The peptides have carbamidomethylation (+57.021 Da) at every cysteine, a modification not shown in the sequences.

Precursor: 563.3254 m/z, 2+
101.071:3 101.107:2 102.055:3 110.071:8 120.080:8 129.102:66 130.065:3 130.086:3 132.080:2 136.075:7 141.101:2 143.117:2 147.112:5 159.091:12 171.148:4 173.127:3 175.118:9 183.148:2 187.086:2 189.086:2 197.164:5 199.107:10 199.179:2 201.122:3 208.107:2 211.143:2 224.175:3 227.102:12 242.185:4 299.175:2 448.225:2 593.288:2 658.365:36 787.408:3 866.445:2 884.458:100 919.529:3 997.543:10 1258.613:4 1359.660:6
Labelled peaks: y1 +R (175.12), y3 +SW (448.23), y5 +PL (658.37), y6 +E (787.41), y7 +P (884.46), y8 +L (997.54), b2 +KL (242.19), y7-18 (866.45), b2-18 (224.18), a1 (101.11), internal LS-28 (173.13), internal LP-28 (183.15), internal PE-28 (199.11), internal LS (201.12), internal LP (211.14), internal PE (227.10), immonium E (102.06), immonium W (159.09)
Match: KLPEPLSWR
How sure: very high
PTMs: none
Elemental formula: C53H84N14O13
Precursor error: +1.8 ppm
Matched intensity: 61%
Cleavages seen: 6 of 8
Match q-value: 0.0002
Precursor neutral mass: 1124.636 Da
Order not shown by the fragments: P5-L6, S7-W8

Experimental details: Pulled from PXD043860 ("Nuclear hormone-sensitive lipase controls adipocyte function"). The biological material was derived from Homo sapiens. Protease used: trypsin. Source instrument: Q Exactive. These are deconvoluted peaks, so an ion of higher charge, the precursor included, can appear at its 1+ m/z.